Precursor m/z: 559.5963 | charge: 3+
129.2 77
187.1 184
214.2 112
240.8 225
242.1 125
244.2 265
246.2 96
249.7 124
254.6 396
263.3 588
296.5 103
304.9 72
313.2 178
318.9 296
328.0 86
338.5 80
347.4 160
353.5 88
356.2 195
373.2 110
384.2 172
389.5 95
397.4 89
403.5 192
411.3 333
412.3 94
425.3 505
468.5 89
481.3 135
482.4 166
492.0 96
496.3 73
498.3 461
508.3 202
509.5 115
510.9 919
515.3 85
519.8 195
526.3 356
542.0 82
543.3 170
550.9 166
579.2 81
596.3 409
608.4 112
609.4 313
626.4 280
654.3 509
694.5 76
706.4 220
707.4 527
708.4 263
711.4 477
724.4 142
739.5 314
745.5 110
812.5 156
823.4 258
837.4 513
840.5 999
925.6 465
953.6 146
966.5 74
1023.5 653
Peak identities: 244.2 [y2]; 411.3 [y3]; 482.4 [y4]; 596.3 [y5]; 724.4 [y6]; 837.4 [y7]; 966.5 [y8]; 1023.5 [y9]; 214.2 [b2]; 425.3 [b4]; 526.3 [b5]; 654.3 [b6]; 328.0 [b6^2+]; 711.4 [b7]; 356.2 [b7^2+]; 840.5 [b8]; 953.6 [b9]; 313.2 [y3-H3PO4]; 384.2 [y4-H3PO4]; 498.3 [y5-H3PO4]; 249.7 [y5-H3PO4^2+]; 706.4 [y6-H2O]; 707.4 [y6-NH3]; 739.5 [y7-H3PO4]; 508.3 [b5-H2O]; 694.5 [b7-NH3]; 347.4 [b7-H2O^2+]; 823.4 [b8-NH3]; 468.5 [b9-H2O^2+]; 626.4 [y6-H3PO4 or a6]; 412.3 [y3 isotope]; 708.4 [y6-NH3 isotope]
Assignment: RGPNTQGELQNAS[Phospho]PK [99%]
Molecular formula: C65H110N23O27P
Theoretical neutral mass: 1675.7679 Da
Mass error: -0.5 ppm
Matched intensity: 61%
Bond coverage: 11 of 14
Species: Homo sapiens
Order not shown by the fragments: R1-G2, P3-N4, P14-K15

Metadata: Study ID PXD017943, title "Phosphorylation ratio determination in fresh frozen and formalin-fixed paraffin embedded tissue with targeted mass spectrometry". Sample source (organism): Homo sapiens. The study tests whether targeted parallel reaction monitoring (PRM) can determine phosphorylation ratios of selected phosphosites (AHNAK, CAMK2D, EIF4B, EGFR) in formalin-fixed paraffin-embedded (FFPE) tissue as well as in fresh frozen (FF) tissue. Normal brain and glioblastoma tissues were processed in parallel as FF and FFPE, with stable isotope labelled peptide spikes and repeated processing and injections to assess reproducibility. Experimental condition: material: fresh frozen brain tissue; clinical group: glioblastoma multiforme. Spectra from Orbitrap Fusion Lumos. Fragments were measured at unit resolution, so match them within 0.5 m/z.